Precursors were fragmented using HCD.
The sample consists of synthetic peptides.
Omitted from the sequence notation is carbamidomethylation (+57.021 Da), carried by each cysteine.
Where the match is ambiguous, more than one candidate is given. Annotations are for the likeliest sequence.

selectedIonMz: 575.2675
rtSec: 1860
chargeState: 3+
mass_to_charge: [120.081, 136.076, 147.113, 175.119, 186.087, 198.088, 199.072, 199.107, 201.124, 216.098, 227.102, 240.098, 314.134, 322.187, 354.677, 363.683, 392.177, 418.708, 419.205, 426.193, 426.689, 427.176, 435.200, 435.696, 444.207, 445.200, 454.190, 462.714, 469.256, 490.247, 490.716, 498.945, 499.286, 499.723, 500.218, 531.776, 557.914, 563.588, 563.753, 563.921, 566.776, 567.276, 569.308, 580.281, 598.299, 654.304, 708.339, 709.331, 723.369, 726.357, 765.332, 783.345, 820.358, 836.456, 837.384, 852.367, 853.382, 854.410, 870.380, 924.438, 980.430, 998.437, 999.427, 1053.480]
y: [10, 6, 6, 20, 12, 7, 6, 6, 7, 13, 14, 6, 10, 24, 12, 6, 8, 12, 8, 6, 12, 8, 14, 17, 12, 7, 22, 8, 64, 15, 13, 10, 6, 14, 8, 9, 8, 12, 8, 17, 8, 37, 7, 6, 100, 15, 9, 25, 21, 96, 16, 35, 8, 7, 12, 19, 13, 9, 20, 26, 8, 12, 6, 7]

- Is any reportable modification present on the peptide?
  No.

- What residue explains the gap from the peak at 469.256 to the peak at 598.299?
  The step is 129.043; glutamate (E) has residue mass 129.043 and matches it.

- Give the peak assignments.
  598.299 y4 | 726.357 y5 | 469.256 y3 | 567.276 b5 | 783.345 b7 | 709.331 y5-NH3 | 322.187 y2 | 454.190 b4 | 175.119 y1 | 870.380 b8 | 852.367 b8-H2O | 435.696 b8^2 | 765.332 b7-H2O | 654.304 b6 | 499.723 b9^2 | 490.716 b9-H2O^2 | 216.098 internal SQ | 837.384 y6-NH3 | 354.677 y5-H2O^2 | 186.087 b2 | 998.437 b9 | 426.689 b8-H2O^2 | 418.708 y6-H2O^2 | 120.081 imm F | 854.410 y6 | 462.714 y7-NH3^2 | 427.176 b8-NH3^2 | 980.430 b9-H2O | 563.753 b10^2 | 392.177 b7^2 | 201.124 internal IS | 198.088 internal SQ-H2O | 363.683 y5^2 | 426.193 a4

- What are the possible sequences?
  ANMHISESQQEFFR, probability 99%

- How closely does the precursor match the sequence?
  m/z calculated: 575.2667. Resulting error: +1.3 ppm.

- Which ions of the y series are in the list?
  y1, y2, y3, y4, y5 and y6.

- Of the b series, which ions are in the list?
  b2, b4, b5, b6, b7, b8, b9 and b10.